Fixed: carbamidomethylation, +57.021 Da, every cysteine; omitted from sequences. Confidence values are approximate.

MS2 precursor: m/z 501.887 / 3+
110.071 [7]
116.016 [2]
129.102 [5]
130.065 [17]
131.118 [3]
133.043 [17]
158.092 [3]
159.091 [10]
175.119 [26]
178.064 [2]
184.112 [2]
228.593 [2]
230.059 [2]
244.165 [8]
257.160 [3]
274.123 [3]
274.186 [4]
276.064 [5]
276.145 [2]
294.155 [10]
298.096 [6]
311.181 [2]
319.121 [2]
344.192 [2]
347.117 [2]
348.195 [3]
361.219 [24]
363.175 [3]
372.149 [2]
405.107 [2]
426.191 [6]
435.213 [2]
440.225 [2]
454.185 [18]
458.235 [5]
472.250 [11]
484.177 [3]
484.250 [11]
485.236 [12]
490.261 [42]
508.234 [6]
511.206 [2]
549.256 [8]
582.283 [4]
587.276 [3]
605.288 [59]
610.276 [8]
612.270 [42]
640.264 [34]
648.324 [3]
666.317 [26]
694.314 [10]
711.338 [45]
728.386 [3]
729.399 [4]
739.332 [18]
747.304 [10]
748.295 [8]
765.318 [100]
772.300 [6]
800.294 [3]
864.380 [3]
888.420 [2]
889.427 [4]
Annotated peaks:
mz,ion
175.119,y1 +R
274.186,y2 +V
361.219,y3 +S
490.261,y4 +E
605.288,y5 +D
765.318,y6 +C
864.380,y7 +V
294.155,b3 +GVH
454.185,b4 +C
640.264,b5 +W
739.332,b6 +V
158.092,y1-NH3
257.160,y2-NH3
344.192,y3-NH3
472.250,y4-H2O
587.276,y5-H2O
747.304,y6-H2O
748.295,y6-NH3
276.145,b3-H2O
129.102,a2
426.191,a4
612.270,a5
711.338,a6
276.064,int(CD)
298.096,int(HC)
319.121,int(CW-CO)
347.117,int(CW)
405.107,int(CDE)
484.177,int(HCW)
110.071,imm(H)
133.043,imm(C(cam))
159.091,imm(W)
Peptide candidates:
  GVHCWVCDESVR 99%
Modifications: only the fixed ones
Formula: C62H94N20O20S2
Calculated mass: 1502.6395 Da
Explained intensity: 75%
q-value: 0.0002
Precursor neutral mass: 1502.639 Da
Order not fixed by the main ion series: G1-H3

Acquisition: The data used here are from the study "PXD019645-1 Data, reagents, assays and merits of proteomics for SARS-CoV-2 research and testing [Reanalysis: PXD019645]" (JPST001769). Proteins were subjected to digestion with trypsin. The peptides were measured on Orbitrap Fusion Lumos.